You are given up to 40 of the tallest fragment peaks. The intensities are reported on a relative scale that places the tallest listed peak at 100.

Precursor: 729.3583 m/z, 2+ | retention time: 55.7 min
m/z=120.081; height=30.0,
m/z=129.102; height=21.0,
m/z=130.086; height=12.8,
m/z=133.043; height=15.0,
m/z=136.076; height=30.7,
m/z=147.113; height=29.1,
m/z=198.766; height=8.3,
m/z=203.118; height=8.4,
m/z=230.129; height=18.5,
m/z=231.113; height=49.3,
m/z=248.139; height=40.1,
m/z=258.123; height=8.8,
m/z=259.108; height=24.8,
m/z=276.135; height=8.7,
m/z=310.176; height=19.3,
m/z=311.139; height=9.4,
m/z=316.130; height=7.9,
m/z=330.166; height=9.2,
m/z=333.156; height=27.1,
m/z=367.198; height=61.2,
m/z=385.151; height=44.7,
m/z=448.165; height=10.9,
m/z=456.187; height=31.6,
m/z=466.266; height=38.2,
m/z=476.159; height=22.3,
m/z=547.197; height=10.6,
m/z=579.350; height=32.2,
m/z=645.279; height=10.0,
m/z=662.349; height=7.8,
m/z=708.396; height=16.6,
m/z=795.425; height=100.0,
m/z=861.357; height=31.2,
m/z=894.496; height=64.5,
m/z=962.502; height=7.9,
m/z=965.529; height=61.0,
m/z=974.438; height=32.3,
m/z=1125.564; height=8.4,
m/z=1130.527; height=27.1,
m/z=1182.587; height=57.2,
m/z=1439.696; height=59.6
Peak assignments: 795.425 [y7], 894.496 [y8], 367.198 [y3], 965.529 [y9], 1182.587 [y11], 248.139 [a2], 466.266 [y4], 974.438 [b9-18], 579.350 [y5], 861.357 [b8-18], 136.076 [imm Y], 120.081 [imm F], 147.113 [y1], 333.156 [b3], 1130.527 [b11-18], 259.108 [b2-17], 476.159 [b4-17], 129.102 [y1-18], 310.176 [y2], 708.396 [y6], 133.043 [imm C(cam)], 130.086 [y1-17], 547.197 [b5-17], 645.279 [b6-18], 330.166 [internal SEL], 258.123 [b2-18], 276.135 [b2], 1125.564 [y10], 316.130 [b3-17]
Peptide call: QFGC(+57.02)AVSELVGYK
Assignment confidence: 99%
PTMs: carbamidomethylation on C4; Formula: C65H100N16O20S; Calculated mass: 1456.7021 Da; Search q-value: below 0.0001; Residues whose order the peaks leave open: Q1-F2

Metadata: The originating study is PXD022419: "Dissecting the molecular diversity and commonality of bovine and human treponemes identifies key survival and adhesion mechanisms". Conditions of this sample: organism: Treponema phagedenis; material: cell pellet. Enzymatic digestion was performed using trypsin. Acquisition instrument: Q Exactive.